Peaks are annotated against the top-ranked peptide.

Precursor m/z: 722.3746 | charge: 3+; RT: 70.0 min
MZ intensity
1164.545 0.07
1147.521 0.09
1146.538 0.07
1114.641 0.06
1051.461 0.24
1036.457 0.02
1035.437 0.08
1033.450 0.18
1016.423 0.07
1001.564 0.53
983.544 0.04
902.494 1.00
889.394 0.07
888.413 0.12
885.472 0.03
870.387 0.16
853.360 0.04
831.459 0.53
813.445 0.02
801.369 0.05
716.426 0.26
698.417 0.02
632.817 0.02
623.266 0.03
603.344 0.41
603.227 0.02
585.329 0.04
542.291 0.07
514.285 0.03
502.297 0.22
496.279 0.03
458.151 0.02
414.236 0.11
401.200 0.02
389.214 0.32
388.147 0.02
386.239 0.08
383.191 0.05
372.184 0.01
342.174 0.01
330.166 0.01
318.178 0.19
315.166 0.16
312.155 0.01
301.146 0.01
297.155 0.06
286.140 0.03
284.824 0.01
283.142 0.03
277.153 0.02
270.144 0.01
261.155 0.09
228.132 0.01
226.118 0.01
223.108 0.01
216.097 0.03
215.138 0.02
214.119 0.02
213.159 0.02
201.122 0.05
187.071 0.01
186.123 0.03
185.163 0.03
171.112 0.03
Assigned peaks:
VA internal	171.112
LV-CO internal	185.163
NV-CO internal	186.123
AD internal	187.071
b2	201.122
LV internal	213.159
NV internal	214.119
LT internal	215.138
TN internal	216.097
VQ internal	228.132
y2	261.155
YL internal	277.153
VAD internal	286.140
b3-H2O	297.155
y3-NH3	301.146
DLT-H2O internal	312.155
b3	315.166
y3	318.178
DLT internal	330.166
NVQ internal	342.174
y4-NH3	372.184
a4	386.239
QSGD internal	388.147
y4	389.214
ADLT internal	401.200
b4	414.236
y5	502.297
b5	542.291
y6-H2O	585.329
y6	603.344
y7-H2O	698.417
y7	716.426
b8	801.369
y8-H2O	813.445
y8	831.459
b9-H2O	870.387
y9-NH3	885.472
b9	888.413
y9	902.494
y10-H2O	983.544
y10	1001.564
b10-H2O	1033.450
b10	1051.461
y11	1114.641
b11-H2O	1146.538
b11-NH3	1147.521
b11	1164.545
Assignment: VTNVQSGDSYLVADLTLAGNK, probability 0.99
Precursor error: +0.4 ppm; Explained intensity: 91%; Backbone bonds with an ion: 16 of 20; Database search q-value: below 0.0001; Protein's organism: Sordaria macrospora; Order not fixed by the main ion series: V1-T2, S6-D8, N20-K21

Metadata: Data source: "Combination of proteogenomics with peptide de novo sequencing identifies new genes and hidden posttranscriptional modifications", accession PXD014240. The sample was prepared from Sordaria macrospora. Sample details: strain: R19027 (wild type); genotype: wild type; genome: PRJNA391581; material: mycelium; time: 7 days; medium: BMM liquid medium; method: trypsin digestion, pH 8. enzyme=trypsin.